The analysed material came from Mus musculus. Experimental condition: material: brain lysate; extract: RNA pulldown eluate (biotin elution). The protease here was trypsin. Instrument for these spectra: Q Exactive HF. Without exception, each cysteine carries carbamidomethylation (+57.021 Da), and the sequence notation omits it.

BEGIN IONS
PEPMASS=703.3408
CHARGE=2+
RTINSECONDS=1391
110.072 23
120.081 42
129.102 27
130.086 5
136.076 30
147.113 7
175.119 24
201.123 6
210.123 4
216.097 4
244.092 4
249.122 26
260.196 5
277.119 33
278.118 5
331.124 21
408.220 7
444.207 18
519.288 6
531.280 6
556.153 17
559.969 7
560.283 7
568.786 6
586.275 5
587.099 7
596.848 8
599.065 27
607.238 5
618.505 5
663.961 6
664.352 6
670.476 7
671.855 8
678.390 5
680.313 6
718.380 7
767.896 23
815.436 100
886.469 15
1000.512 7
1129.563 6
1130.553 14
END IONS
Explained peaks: 175.12 is y1 +R; 519.29 is y5; 718.38 is y7 +AQ; 815.44 is y8 +P; 408.22 is y8++; 886.47 is y9 +A; 1000.51 is y10 +N; 1129.56 is y11 +E; 277.12 is b2 +FE; 249.12 is a2; 216.10 is internal QS; 244.09 is internal EN; 120.08 is immonium F
Proposed peptide: FEENAPAQSTGVR
Est. probability: 0.99
Competing matches: n/a
Elemental formula: C59H92N18O22 | Monoisotopic mass: 1404.6634 Da | Precursor mass error: +2.6 ppm | Backbone bonds with an ion: 7 of 12 | From protein: [F-actin]-monooxygenase MICAL3 (Mical3, Q8CJ19) | Position in protein: 733-745 | Observed mass: 1404.667 Da